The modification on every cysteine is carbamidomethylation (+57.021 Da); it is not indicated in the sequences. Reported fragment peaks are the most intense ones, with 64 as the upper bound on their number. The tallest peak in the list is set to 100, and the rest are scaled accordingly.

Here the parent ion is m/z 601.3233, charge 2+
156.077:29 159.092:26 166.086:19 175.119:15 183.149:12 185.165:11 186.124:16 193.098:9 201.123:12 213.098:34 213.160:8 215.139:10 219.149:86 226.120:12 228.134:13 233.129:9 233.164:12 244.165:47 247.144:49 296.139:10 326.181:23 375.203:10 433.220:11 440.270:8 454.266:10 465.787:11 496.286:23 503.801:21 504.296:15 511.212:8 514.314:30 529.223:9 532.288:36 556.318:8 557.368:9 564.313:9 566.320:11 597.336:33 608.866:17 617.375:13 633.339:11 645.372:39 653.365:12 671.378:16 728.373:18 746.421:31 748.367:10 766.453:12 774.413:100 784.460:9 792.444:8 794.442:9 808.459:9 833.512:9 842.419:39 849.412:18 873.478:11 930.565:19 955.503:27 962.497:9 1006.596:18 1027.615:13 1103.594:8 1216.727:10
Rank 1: VFLNMTGLLGH, confident
Modifications: none | Chemical formula: C55H88N14O14S | Theoretical neutral mass: 1200.6325 Da | Precursor mass error: -0.4 ppm | Intensity explained: 30% | Backbone bonds with an ion: 8 of 10 | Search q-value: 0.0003 | Cleavage: one end was not made by the enzyme | Stretches of unproven order: V1-F2, G7-L8
Fragment matches:
156.077: y(1)
213.098: y(2)
219.149: a(2)
247.144: b(2)
326.181: y(3)
375.203: internal-FLN
496.286: y(5)
597.336: y(6)
728.373: y(7)
842.419: y(8)
955.503: y(9)

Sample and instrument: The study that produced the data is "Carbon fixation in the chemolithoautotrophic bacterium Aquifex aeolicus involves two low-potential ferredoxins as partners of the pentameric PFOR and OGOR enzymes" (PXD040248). Material from Aquifex aeolicus was analysed. The sample: strain: VF5; material: cells; medium: SME mineral medium with thiosulfate under H2/CO2; time: late exponential phase; extract: total protein extract (5% SDS), S-Trap digestion. Protease: trypsin. Which instrument and fragmentation? Q Exactive and HCD.